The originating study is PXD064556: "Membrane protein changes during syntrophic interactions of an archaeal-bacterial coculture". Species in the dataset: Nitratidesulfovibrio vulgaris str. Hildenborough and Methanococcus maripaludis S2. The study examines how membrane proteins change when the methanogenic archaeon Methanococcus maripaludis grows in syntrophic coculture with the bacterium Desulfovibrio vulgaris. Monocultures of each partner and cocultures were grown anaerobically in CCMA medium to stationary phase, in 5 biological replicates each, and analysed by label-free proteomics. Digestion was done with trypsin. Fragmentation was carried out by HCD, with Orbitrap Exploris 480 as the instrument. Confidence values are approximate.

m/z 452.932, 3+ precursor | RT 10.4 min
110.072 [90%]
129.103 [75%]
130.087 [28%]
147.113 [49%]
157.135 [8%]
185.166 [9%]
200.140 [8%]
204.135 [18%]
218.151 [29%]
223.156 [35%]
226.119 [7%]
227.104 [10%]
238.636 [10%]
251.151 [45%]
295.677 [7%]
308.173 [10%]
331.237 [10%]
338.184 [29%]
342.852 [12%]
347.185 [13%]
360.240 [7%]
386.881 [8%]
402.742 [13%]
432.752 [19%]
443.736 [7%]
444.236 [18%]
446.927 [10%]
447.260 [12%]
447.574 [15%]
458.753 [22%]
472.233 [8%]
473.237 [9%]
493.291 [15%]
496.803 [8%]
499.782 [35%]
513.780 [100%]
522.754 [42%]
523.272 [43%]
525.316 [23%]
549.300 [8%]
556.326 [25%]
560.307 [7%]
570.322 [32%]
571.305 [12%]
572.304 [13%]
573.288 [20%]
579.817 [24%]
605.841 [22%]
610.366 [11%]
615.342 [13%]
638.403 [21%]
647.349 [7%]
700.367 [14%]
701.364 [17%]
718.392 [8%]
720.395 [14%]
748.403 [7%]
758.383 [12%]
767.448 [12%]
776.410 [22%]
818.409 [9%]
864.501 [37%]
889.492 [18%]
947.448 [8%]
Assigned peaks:
110.072 → immonium H
129.103 → y1-H2O
130.087 → y1-NH3
147.113 → y1
200.140 → y2-H2O
218.151 → y2
223.156 → a2
227.104 → int. PE
238.636 → b4-NH3++
251.151 → b2
295.677 → b5++
308.173 → int. IGH
331.237 → y3
347.185 → b3-H2O
432.752 → y8++
446.927 → prec-H2O+++
447.260 → prec-NH3+++
493.291 → b4
496.803 → y9++
513.780 → b9++
525.316 → y5
570.322 → b10++
605.841 → b11++
610.366 → y11++
638.403 → y6
767.448 → y7
864.501 → y8
889.492 → b8
Plausible peptides:
#1 HLNKPEIGHLAK (99%)
Elemental formula: C61H101N19O16
Calculated monoisotopic mass: 1355.7674 Da
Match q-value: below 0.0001
Source protein: Large ribosomal subunit protein uL3 (rplC, Q72CI0)
Position in protein: 62-73
Measured neutral mass: 1355.774 Da
Order not fixed by the main ion series: none